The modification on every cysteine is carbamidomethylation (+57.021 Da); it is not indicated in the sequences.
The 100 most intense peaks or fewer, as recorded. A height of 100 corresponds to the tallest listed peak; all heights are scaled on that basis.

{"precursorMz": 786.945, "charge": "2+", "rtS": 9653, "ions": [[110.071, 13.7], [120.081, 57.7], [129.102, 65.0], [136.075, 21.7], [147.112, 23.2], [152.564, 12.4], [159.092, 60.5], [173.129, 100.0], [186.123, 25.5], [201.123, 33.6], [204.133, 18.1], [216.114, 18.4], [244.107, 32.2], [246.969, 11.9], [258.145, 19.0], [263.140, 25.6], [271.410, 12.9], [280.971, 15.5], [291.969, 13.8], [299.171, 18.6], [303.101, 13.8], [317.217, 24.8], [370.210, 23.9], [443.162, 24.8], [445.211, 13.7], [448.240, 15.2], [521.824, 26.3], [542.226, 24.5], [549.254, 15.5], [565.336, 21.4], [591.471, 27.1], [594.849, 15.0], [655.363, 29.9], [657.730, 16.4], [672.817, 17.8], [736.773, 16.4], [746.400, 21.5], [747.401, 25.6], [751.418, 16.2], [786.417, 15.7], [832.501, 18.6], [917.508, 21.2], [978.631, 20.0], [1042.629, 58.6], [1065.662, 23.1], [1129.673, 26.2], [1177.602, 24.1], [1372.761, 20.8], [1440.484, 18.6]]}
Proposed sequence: TVGWSPLM(ox)LAALLGK
ID confidence: 0.99
Not ruled out: none in contention
Share of listed intensity explained: 46% | Cleavages seen: 8 of 14 | Protein: Ankyrin repeat and SAM domain-containing protein 6 (Anks6, Q6GQX6) | Location: 214-228 | Organism: Mus musculus | Order taken from the database: T1-V2, P6-L7, M8-L12
Peak labels: 147.112 (y1) | 204.133 (y2) | 317.217 (y3) | 832.501 (y8) | 1042.629 (y10) | 521.824 (y10^2) | 565.336 (y11^2) | 1372.761 (y13) | 201.123 (b2) | 258.145 (b3) | 129.102 (y1-18) | 186.123 (y2-18) | 978.631 (y10-64) | 1065.662 (y11-64) | 173.129 (a2) | 445.211 (SPLM(ox) internal) | 159.092 (Imm-W)

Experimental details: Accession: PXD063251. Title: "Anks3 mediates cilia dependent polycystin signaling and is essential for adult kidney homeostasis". The biological material was derived from Mus musculus. Sample conditions: strain: Pkd1 flox/flox; Pax8rtTA; TetOCre; material: primary kidney cell culture; extract: anti-Anks3 immunoprecipitate, 75 kDa gel band. Peptides were generated by digestion with trypsin. The instrument was Q Exactive Plus.